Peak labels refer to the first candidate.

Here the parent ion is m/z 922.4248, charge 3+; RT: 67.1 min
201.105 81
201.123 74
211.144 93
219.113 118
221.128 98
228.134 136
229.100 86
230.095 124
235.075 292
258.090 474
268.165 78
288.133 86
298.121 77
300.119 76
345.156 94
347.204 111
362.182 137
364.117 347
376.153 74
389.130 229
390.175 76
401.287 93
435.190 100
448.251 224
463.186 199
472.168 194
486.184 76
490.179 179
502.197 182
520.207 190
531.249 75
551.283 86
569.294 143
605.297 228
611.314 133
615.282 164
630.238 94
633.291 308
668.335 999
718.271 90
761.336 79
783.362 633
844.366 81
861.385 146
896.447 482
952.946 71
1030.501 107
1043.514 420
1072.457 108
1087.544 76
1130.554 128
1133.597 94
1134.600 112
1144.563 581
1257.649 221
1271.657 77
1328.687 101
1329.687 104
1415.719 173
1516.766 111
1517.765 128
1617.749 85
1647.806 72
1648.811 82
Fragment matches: 347.204 = y3, 448.251 = y4, 611.314 = y5, 668.335 = y6, 783.362 = y7, 896.447 = y8, 1043.514 = y9, 1144.563 = y10, 1257.649 = y11, 1328.687 = y12, 1415.719 = y13, 1516.766 = y14, 1647.806 = y15, 952.946 = y17++, 235.075 = b2, 364.117 = b3, 463.186 = b4, 520.207 = b5, 633.291 = b6, 861.385 = b8, 300.119 = b3-CH4SO, 502.197 = b5-H2O, 569.294 = b6-CH4SO, 615.282 = b6-H2O, 435.190 = a4, 605.297 = a6, 201.105 = internal PM-CO, 211.144 = internal IP, 229.100 = internal PM, 230.095 = internal PC[+57.0215]-CO, 258.090 = internal PC[+57.0215], 268.165 = internal GIP, 376.153 = internal M[+15.9949]EV, 389.130 = internal MPC[+57.0215], 486.184 = internal PMPC[+57.0215], 490.179 = internal PC[+57.0215]MT, 718.271 = internal PMPC[+57.0215]MT, 1329.687 = y12 iso1, 1517.765 = y14 iso1, 1648.811 = y15 iso1
Best hit: SM[+15.9949]EVGIPMPC[+57.0215]MTSALTFLDGYTTAR, very high
Mods: oxidation on M2 and carbamidomethylation on C10
Mass error: -2.0 ppm
Share of listed intensity explained: 78%
Source protein: 6-phosphogluconate dehydrogenase, decarboxylating (gnd, B6ERV5)
Residues: 411-435

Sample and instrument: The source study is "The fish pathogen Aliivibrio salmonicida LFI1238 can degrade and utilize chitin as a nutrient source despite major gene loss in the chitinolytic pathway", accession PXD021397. The sample was obtained from Aliivibrio salmonicida LFI1238. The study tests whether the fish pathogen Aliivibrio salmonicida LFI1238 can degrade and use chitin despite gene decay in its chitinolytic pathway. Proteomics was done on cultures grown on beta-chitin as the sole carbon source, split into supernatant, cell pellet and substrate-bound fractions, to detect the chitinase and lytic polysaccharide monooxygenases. Conditions of this sample: strain: LFI1238; medium: minimal medium with 1% beta-chitin as sole carbon source; time: mid-exponential phase. Digestion enzyme: trypsin. Instrument = Q Exactive; fragmentation = HCD.